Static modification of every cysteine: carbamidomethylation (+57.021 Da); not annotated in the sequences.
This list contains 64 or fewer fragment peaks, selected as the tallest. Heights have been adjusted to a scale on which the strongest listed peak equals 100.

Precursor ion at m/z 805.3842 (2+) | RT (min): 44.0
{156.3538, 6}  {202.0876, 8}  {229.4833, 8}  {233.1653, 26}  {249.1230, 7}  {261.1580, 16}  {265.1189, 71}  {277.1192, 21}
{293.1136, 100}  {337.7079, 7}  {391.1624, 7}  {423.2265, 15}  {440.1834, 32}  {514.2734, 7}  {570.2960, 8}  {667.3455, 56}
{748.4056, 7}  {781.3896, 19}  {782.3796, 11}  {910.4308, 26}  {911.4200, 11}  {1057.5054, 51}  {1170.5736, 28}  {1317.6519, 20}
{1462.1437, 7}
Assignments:
b2 293.1136
a2 265.1189
y5 667.3455
y8 1057.5054
b3 440.1834
y9 1170.5736
y7 910.4308
internal FL-CO 233.1653
internal EF 277.1192
y10 1317.6519
y6 781.3896
internal FL 261.1580
y3 423.2265
y4 570.2960
internal FEN 391.1624
internal EF-CO 249.1230
Proposed peptide: YEFLFENPFFEK [99%]
Mods: none | Theoretical neutral mass: 1608.7500 Da | Matched intensity: 88% | Backbone bonds with an ion: 8 of 11 | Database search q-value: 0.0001 | Order not shown by the fragments: Y1-E2, F10-K12

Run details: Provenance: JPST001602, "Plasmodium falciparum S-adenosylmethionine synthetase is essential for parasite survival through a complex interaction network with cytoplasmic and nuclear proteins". Recorded for this sample: organism: Plasmodium falciparum; strain: NF54; extract: streptavidin pull-down of biotinylated proteins; method: nanoLC-MS/MS Orbitrap Exploris 480 DDA positive mode. Proteolysis was carried out with trypsin. Spectra were acquired by HCD fragmentation.